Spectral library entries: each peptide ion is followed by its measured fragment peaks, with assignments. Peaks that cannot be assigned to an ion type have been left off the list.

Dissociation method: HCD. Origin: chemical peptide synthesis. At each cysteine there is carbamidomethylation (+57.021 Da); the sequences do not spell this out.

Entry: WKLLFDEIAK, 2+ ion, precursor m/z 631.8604
120.081	58	immonium F
129.102	543	y1-H2O
130.086	60	y1-NH3
147.113	126	y1
159.092	400	immonium W
200.139	27	y2-H2O
218.150	152	y2
227.175	32	internal-LL
298.155	728	b2-NH3
315.181	212	b2
331.234	87	y3
358.162	43	internal-DEI
392.146	68	internal-FDE
410.256	39	b3-H2O
411.239	44	b3-NH3
428.265	231	b3
460.275	108	y4
489.268	29	internal-LLFD
505.230	101	internal-LFDE
538.821	178	y9++
541.350	34	b4
575.302	106	y5
623.349	50	parent-NH3++
722.372	301	y6
835.455	477	y7
930.525	34	y8-H2O
932.486	44	b7
948.540	999	y8
1076.635	123	y9
Conf.: 99%

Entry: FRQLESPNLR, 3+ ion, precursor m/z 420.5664
112.087	54	immonium R-NH3
120.081	416	immonium F
157.109	33	y1-H2O
158.092	74	y1-NH3
175.119	390	y1
184.108	36	internal-PN-CO
200.139	86	internal-NL-CO
212.103	229	internal-PN
216.621	82	b3++
228.134	52	internal-NL
241.639	65	y4-NH3++
250.153	290	y4++
271.176	83	y2-NH3
287.150	492	b2-NH3
288.203	184	y2
299.135	37	internal-SPN
304.177	513	b2
325.187	89	internal-PNL
385.219	187	y3-NH3
402.246	529	y3
404.240	220	a3
415.208	135	b3-NH3
432.235	714	b3
482.273	163	y4-NH3
499.299	999	y4
517.325	423	a4
527.294	46	internal-RQLE
528.296	48	b4-NH3
545.319	375	b4
568.320	37	y5-H2O
569.306	66	y5-NH3
586.331	624	y5
646.367	225	a5
674.361	257	b5
697.362	95	y6-H2O
715.376	104	y6
733.399	100	a6
761.391	39	b6
Conf.: 99%

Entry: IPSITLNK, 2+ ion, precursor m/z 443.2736
129.103	11	y1-H2O
147.113	10	y1
183.150	41	a2
211.144	65	b2
298.177	11	b3
329.201	11	y6-H2O++
377.727	14	y7-H2O++
386.732	999	y7++
434.270	46	parent-H2O++
475.288	26	y4
588.373	15	y5
675.405	116	y6
772.458	147	y7
Conf.: 99%

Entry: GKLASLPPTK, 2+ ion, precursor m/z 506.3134
129.102	664	y1-H2O
130.087	39	y1-NH3
147.113	67	y1
169.097	72	b2-NH3
185.129	24	internal-LA
186.124	501	b2
195.113	22	internal-PP
230.150	41	y2-H2O
248.160	31	y2
254.150	24	internal-LAS-H2O
272.161	27	internal-LAS
281.197	224	b3-H2O
296.161	33	internal-PPT
299.207	190	b3
342.250	23	a4
345.213	94	y3
370.246	72	b4
424.255	82	y4-H2O
442.266	999	y4
457.279	25	b5
477.807	34	y9++
552.355	23	b6-H2O
555.350	75	y5
570.360	74	b6
642.382	221	y6
695.412	28	y7-H2O
713.419	523	y7
826.503	478	y8
Conf.: 99%

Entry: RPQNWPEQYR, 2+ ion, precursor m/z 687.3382
101.070	13	immonium Q
112.087	37	immonium R-NH3
136.076	49	immonium Y
157.109	81	y1-H2O
158.093	35	y1-NH3
175.119	132	y1
226.118	13	internal-PQ
227.102	19	internal-PE
237.134	18	b2-NH3
254.160	22	b2
321.155	64	y2-NH3
338.181	21	y2
355.160	29	internal-PEQ
390.197	12	b6++
431.202	18	y6-NH3++
449.213	12	y3-NH3
466.241	114	y3
468.267	22	a4
479.238	18	b4-NH3
496.263	42	b4
600.778	19	y9-NH3++
609.289	43	y9++
623.292	32	internal-PQNWP
654.348	61	a5
665.316	32	b5-NH3
675.313	36	y5-NH3
678.332	337	parent-H2O++
678.828	999	parent-NH3++
682.342	125	b5
692.334	89	y5
861.392	14	y6-NH3
878.418	44	y6
880.447	43	a7
891.417	26	b7-NH3
908.437	150	b7
992.465	40	y7
1008.494	21	a8
1019.473	18	b8-NH3
1036.496	86	b8
1103.494	13	y8-NH3
1120.518	25	y8
1171.563	63	a9
1199.559	48	b9
1217.568	164	y9
Conf.: 99%

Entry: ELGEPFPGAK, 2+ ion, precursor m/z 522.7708
102.055	28	a1
147.113	14	y1
159.076	19	internal-GE-CO
187.071	433	internal-GE
201.123	109	y2-NH3
215.139	220	a2
225.123	86	b2-H2O
243.134	101	b2
275.171	12	y3
282.145	26	b3-H2O
300.155	27	b3
308.676	126	y6++
372.224	176	y4
392.703	34	y8-H2O++
401.202	16	a4
411.187	92	b4-H2O
429.198	53	b4
513.766	39	parent-H2O++
514.262	43	parent-NH3++
519.293	25	y5
616.345	999	y6
745.388	24	y7
802.409	348	y8
915.496	12	y9
Conf.: 99%